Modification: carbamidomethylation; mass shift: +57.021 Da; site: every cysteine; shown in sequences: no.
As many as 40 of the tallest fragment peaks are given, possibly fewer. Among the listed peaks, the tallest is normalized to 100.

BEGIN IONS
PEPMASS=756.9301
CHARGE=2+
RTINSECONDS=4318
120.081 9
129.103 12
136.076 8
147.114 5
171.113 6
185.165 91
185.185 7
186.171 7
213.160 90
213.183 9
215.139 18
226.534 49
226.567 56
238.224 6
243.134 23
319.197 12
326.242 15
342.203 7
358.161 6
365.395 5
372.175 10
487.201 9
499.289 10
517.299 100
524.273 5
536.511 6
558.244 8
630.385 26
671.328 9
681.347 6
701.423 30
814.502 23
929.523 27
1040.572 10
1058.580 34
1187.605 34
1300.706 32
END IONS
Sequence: IVLEEDLALPTATK (secure, 99%)
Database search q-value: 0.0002
From protein: asparagine--tRNA ligase (FOMPIDRAFT_1022841, S8EBY0)
Residues: 103-116
Neutral mass: 1511.846 Da
Order not fixed by the main ion series: I1-V2, P10-T11, A12-T13
Ions assigned: 129.103 y(1)-H2O | 147.114 y(1) | 185.165 a(2) | 213.160 b(2) | 215.139 int(LE-CO) | 243.134 int(LE) | 319.197 y(3) | 326.242 b(3) | 342.203 y(7)-H2O 2+ | 358.161 int(EDL) | 372.175 int(LEE) | 487.201 int(LEED) | 499.289 y(5)-H2O | 517.299 y(5) | 630.385 y(6) | 681.347 b(6)-H2O | 701.423 y(7) | 814.502 y(8) | 929.523 y(9) | 1040.572 y(10)-H2O | 1058.580 y(10) | 1187.605 y(11) | 1300.706 y(12)

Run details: Sample: Fomitopsis pinicola. Digestion: trypsin. The instrument was Orbitrap Exploris 480.